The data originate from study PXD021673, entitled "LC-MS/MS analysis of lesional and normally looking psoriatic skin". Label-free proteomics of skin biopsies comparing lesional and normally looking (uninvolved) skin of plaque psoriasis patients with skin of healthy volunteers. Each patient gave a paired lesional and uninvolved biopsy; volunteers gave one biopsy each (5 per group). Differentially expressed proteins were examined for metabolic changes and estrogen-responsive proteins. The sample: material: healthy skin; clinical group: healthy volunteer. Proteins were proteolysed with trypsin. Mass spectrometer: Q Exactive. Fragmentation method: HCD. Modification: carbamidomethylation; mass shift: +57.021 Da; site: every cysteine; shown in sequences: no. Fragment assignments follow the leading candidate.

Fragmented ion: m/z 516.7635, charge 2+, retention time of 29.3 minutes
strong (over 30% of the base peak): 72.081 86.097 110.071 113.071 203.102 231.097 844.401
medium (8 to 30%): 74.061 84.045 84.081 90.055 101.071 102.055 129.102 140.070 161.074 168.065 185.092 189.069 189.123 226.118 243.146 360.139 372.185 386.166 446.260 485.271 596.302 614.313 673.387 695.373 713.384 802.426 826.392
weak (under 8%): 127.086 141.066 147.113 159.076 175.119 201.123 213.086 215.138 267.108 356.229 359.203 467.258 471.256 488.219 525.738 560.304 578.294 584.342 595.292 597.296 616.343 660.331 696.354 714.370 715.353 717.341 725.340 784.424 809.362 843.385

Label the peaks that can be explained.
| m/z | ion |
|---|---|
| 203.102 | a2 |
| 231.097 | b2 |
| 72.081 | immonium V |
| 86.097 | immonium L/I |
| 844.401 | b7 |
| 74.061 | a1 |
| 102.055 | immonium E |
| 360.139 | b3 |
| 90.055 | y1 |
| 84.081 | immonium K-NH3 |
| 243.146 | int. NK |
| 485.271 | int. ELNK |
| 189.123 | y2 |
| 826.392 | b7-H2O |
| 802.426 | y7 |
| 84.045 | immonium E-H2O |
| 372.185 | int. NKE |
| 446.260 | y4 |
| 673.387 | y6 |
| 471.256 | int. NKEV |
| 560.304 | y5 |
| 213.086 | b2-H2O |
| 784.424 | y7-H2O |
| 356.229 | int. LNK |

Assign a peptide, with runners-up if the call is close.
TEELNKEVA - very strong

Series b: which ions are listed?
b2, b3 and b7.

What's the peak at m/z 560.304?
Assignment for m/z 560.304: y5, i.e. the last 5 residues (NKEVA), charge 1+.

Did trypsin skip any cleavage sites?
Total missed: 1 (after K6).